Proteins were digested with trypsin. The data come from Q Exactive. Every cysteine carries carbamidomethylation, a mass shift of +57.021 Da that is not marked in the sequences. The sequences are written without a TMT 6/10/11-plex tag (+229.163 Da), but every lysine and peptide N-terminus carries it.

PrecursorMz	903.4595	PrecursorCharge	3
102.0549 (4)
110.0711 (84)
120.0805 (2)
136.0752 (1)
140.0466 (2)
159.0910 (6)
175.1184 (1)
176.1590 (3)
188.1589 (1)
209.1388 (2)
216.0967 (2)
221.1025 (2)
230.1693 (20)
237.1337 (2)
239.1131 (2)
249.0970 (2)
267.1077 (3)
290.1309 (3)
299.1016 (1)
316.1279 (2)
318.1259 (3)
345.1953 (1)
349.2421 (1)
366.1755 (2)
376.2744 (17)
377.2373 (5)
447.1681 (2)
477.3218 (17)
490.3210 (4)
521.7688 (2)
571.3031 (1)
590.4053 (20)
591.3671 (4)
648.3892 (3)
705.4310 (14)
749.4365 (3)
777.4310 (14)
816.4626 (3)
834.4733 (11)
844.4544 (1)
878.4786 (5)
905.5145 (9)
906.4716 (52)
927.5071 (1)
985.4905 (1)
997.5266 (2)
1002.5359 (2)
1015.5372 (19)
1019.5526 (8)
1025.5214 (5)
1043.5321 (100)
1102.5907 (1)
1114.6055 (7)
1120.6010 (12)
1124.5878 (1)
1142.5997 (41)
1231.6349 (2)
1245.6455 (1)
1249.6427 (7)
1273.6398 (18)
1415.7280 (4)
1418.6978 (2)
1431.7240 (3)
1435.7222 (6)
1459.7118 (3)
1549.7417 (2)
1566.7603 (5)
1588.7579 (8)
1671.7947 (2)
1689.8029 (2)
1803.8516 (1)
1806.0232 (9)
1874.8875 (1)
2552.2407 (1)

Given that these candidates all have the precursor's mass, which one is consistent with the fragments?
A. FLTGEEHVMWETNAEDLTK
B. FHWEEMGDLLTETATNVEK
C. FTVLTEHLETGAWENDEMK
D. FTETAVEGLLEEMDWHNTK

The answer is A. Compare the matched b and y ions: 25 for A, 4 for B, 2 for C and 5 for D.

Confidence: 0.99
Fragment assignments: 376.27 [y1+], 477.32 [y2+], 590.41 [y3+], 705.43 [y4+], 834.47 [y5+], 905.51 [y6+], 1019.55 [y7+], 1120.60 [y8+], 1249.64 [y9+], 1435.72 [y10+], 1566.76 [y11+], 377.24 [b1+], 490.32 [b2+], 591.37 [b3+], 648.39 [b4+], 777.43 [b5+], 906.47 [b6+], 1043.53 [b7+], 1142.60 [b8+], 1273.64 [b9+], 1459.71 [b10+], 1588.76 [b11+], 1689.80 [b12+], 1803.85 [b13+], 1874.89 [b14+], 816.46 [y5-H2O+], 1002.54 [y7-NH3+], 1102.59 [y8-H2O+], 1231.63 [y9-H2O+], 1418.70 [y10-NH3+], 1549.74 [y11-NH3+], 1025.52 [b7-H2O+], 1124.59 [b8-H2O+], 1671.79 [b12-H2O+], 349.24 [a1+], 749.44 [a5+], 878.48 [a6+], 1015.54 [a7+], 1114.61 [a8+], 1245.65 [a9+], 1431.72 [a10+], 209.14 [int. HV-CO], 216.10 [int. TN], 237.13 [int. HV], 239.11 [int. EH-CO], 249.10 [int. EH-H2O], 267.11 [int. EH], 290.13 [int. MW-CO], 316.13 [int. WE], 318.13 [int. MW], 366.18 [int. EHV], 447.17 [int. MWE], 102.05 [imm(E)], 110.07 [imm(H)], 120.08 [imm(F)], 159.09 [imm(W)], 230.17 [whole tag]